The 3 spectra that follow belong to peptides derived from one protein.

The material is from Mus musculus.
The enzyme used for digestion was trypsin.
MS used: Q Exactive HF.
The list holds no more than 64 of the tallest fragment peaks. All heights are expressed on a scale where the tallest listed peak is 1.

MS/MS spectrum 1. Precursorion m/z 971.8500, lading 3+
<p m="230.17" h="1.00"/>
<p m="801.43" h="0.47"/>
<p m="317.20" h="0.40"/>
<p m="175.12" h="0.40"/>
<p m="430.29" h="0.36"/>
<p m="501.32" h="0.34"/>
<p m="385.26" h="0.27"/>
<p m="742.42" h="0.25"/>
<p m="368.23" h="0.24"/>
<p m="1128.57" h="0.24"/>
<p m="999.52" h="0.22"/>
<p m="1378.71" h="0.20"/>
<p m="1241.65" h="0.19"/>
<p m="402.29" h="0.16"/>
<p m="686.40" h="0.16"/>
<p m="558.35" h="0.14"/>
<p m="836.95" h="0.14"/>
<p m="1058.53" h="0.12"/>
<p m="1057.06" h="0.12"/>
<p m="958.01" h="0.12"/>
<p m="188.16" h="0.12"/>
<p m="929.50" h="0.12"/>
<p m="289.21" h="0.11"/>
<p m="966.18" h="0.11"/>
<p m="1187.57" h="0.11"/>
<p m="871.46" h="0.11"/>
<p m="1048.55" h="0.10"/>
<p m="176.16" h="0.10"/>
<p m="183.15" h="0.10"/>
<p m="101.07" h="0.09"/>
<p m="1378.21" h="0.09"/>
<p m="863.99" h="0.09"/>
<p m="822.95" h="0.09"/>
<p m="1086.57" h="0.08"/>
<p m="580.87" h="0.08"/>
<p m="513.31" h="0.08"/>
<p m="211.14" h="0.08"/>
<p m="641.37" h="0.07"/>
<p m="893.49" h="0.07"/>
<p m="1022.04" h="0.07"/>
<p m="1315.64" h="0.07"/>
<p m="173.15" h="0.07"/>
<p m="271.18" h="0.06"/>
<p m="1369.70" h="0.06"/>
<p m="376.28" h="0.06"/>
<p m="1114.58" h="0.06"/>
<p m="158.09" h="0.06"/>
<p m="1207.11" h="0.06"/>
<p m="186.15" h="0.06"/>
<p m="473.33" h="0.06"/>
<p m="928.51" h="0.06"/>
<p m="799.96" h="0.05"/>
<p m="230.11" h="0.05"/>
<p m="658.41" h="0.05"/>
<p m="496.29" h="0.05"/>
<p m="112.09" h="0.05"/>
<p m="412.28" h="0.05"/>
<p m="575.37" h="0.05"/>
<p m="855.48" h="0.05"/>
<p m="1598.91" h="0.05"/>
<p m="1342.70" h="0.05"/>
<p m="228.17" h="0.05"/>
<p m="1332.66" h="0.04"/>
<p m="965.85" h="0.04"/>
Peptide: (tmt)-SLAGQDQEEQK(tmt)LEQETQQPLR
ID confidence: near certain, 99%
Matched peaks:
- immonium Q, 101.07
- immonium R-NH3, 112.09
- y1-NH3, 158.09
- y1, 175.12
- internal PL-CO, 183.15
- internal PL, 211.14
- internal TQ, 230.11
- cleaved tag, 230.17
- y2-NH3, 271.18
- a1, 289.21
- b1, 317.20
- y3-NH3, 368.23
- y3, 385.26
- a2, 402.29
- b2-H2O, 412.28
- b2, 430.29
- a3, 473.33
- y4-NH3, 496.29
- b3, 501.32
- y4, 513.31
- b4, 558.35
- y5, 641.37
- a5, 658.41
- b5, 686.40
- y6, 742.42
- y11++, 799.96
- b6, 801.43
- b11++, 836.95
- y12-NH3++, 855.48
- y12++, 863.99
- y7, 871.46
- b12++, 893.49
- y13++, 928.51
- b7, 929.50
- b13++, 958.01
- parent-H2O+++, 965.85
- parent-NH3+++, 966.18
- y8, 999.52
- b14++, 1022.04
- y15-NH3++, 1048.55
- y15++, 1057.06
- b8, 1058.53
- b15++, 1086.57
- y9, 1128.57
- b9, 1187.57
- y18++, 1207.11
- y10, 1241.65
- b10, 1315.64
- y11, 1598.91

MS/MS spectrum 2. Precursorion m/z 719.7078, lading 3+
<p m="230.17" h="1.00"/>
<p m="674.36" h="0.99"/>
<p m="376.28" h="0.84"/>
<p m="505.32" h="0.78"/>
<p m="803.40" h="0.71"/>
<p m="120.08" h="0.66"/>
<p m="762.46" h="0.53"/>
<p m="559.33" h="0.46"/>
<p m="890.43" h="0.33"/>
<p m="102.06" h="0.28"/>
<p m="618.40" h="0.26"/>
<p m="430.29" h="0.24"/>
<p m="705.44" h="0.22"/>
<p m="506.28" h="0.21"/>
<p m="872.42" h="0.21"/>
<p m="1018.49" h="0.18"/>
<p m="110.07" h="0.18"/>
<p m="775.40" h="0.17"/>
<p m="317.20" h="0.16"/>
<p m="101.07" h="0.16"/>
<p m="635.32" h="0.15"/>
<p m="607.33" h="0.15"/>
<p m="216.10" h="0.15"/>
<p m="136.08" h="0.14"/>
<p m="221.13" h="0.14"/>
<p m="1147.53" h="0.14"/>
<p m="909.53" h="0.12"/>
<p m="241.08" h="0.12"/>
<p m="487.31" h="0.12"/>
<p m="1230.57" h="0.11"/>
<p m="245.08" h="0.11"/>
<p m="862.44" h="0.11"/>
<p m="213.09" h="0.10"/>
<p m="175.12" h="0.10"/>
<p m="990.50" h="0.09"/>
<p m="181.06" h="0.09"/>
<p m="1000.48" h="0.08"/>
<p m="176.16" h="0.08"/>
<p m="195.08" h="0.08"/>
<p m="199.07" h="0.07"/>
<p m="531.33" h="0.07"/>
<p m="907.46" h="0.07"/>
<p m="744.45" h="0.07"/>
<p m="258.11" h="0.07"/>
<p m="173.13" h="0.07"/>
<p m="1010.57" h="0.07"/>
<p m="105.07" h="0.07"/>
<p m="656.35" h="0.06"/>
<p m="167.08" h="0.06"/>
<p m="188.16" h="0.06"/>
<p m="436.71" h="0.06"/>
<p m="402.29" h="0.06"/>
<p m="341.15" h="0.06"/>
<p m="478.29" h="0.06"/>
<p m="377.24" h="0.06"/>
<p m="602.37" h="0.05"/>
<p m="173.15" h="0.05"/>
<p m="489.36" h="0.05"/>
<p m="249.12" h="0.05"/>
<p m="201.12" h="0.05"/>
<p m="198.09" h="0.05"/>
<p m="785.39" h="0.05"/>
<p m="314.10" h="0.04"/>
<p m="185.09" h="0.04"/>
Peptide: (tmt)-SLEDESQETFGSLEK(tmt)
ID confidence: near certain, 99%
Matched peaks:
- immonium Q, 101.07
- immonium E, 102.06
- immonium F, 120.08
- internal SL-CO, 173.13
- internal SQ-H2O, 198.09
- internal SL, 201.12
- internal SQ, 216.10
- internal TF-CO, 221.13
- cleaved tag, 230.17
- internal ED, 245.08
- internal TF, 249.12
- internal QE, 258.11
- b1, 317.20
- y1, 376.28
- a2, 402.29
- b2, 430.29
- y2-H2O, 487.31
- y2, 505.32
- a3, 531.33
- b3, 559.33
- y3, 618.40
- b4-H2O, 656.35
- b4, 674.36
- y4, 705.44
- y5-H2O, 744.45
- y5, 762.46
- a5, 775.40
- b5-H2O, 785.39
- b5, 803.40
- a6, 862.44
- b6-H2O, 872.42
- b6, 890.43
- y6, 909.53
- a7, 990.50
- b7-H2O, 1000.48
- y7, 1010.57
- b7, 1018.49
- b8, 1147.53
- b9-H2O, 1230.57

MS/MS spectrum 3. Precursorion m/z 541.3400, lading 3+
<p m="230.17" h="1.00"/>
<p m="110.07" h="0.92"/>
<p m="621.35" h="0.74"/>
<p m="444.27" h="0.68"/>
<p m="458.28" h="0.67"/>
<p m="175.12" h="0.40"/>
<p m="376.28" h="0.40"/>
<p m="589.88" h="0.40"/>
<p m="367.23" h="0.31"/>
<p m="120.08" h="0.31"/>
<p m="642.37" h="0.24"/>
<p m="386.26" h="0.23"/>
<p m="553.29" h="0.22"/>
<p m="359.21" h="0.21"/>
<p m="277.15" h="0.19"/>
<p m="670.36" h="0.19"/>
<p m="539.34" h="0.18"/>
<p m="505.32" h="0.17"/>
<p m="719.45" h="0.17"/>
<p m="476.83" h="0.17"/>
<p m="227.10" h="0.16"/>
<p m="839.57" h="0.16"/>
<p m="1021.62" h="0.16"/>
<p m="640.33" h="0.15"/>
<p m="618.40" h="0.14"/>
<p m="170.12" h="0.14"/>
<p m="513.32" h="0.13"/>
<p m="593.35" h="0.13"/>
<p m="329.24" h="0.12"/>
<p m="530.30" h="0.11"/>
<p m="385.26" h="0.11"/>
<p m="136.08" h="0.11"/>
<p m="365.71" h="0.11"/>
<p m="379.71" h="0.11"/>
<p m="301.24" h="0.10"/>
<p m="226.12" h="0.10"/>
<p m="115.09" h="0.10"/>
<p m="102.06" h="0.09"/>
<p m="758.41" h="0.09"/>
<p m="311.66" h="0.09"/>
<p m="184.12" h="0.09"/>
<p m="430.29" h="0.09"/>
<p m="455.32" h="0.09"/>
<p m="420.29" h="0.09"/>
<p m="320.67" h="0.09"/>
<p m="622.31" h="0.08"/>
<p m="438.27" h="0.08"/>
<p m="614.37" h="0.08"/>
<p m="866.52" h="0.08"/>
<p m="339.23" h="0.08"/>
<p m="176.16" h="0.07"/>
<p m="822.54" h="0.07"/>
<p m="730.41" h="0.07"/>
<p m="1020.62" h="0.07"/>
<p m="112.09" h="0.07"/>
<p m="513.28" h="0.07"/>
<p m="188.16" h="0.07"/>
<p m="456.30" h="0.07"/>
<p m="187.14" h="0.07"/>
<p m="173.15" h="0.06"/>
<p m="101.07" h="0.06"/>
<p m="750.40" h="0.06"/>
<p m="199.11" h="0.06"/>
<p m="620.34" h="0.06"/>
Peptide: (tmt)-VDPELPK(tmt)PLR
ID confidence: near certain, 99%
Matched peaks:
- immonium E, 102.06
- immonium R-NH3, 112.09
- y1, 175.12
- cleaved tag, 230.17
- a1, 301.24
- b1, 329.24
- y3, 385.26
- y5++, 420.29
- b2, 444.27
- y6++, 476.83
- a3, 513.32
- y8++, 589.88
- a4, 642.37
- b4, 670.36
- y5-NH3, 822.54
- y5, 839.57
Probable co-eluting peptide: (tmt)-EVYHFTLEK(tmt) [z=3] - y1 376.28, b2 458.28, y2 505.32, y3 618.40, b3 621.35, y4 719.45, b4 758.41, y5 866.52

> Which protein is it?
Nestin (Nes, Q6P5H2).